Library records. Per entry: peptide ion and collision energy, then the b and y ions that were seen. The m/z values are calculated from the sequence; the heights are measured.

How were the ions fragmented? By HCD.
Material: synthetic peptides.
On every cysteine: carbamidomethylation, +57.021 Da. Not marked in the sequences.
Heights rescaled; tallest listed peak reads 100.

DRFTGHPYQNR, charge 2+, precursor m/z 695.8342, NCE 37
#1 175.119[45] (y1)
#2 272.135[23] (b2)
#3 289.162[7] (y2)
#4 407.701[6] (y6++)
#5 487.728[6] (b8++)
#6 551.757[15] (b9++)
#7 560.270[14] (y9++)
#8 577.273[8] (b5)
#9 580.284[8] (y4)
#10 638.321[100] (y10++)
#11 677.337[93] (y5)
#12 714.332[56] (b6)
#13 814.395[15] (y6)
#14 871.417[24] (y7)
#15 972.465[17] (y8)
#16 1102.506[11] (b9)
#17 1119.533[22] (y9)
#18 1216.549[10] (b10)

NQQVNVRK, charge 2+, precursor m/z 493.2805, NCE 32
#1 147.113[4] (y1)
#2 243.109[42] (b2)
#3 258.666[1] (y4++)
#4 303.214[9] (y2)
#5 308.200[1] (y5++)
#6 371.167[17] (b3)
#7 372.230[4] (y6++)
#8 402.282[6] (y3)
#9 436.259[9] (y7++)
#10 470.236[4] (b4)
#11 516.325[43] (y4)
#12 584.279[1] (b5)
#13 615.394[62] (y5)
#14 683.347[1] (b6)
#15 743.452[100] (y6)
#16 839.448[3] (b7)
#17 871.511[3] (y7)

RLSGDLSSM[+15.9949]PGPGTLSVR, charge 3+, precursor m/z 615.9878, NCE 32
#1 175.119[11] (y1)
#2 321.682[7] (b6++)
#3 361.219[6] (y3)
#4 365.216[22] (y7++)
#5 393.727[3] (y8++)
#6 442.253[42] (y9++)
#7 474.303[5] (y4)
#8 482.232[2] (b9++)
#9 515.771[4] (y10++)
#10 529.273[32] (b5)
#11 559.287[5] (y11++)
#12 575.351[5] (y5)
#13 607.795[5] (b12++)
#14 632.373[9] (y6)
#15 642.357[17] (b6)
#16 729.425[64] (y7)
#17 786.447[21] (y8)
#18 816.421[24] (b8)
#19 883.500[100] (y9)
#20 963.456[33] (b9)
#21 1030.535[2] (y10)
#22 1117.531[5] (b11)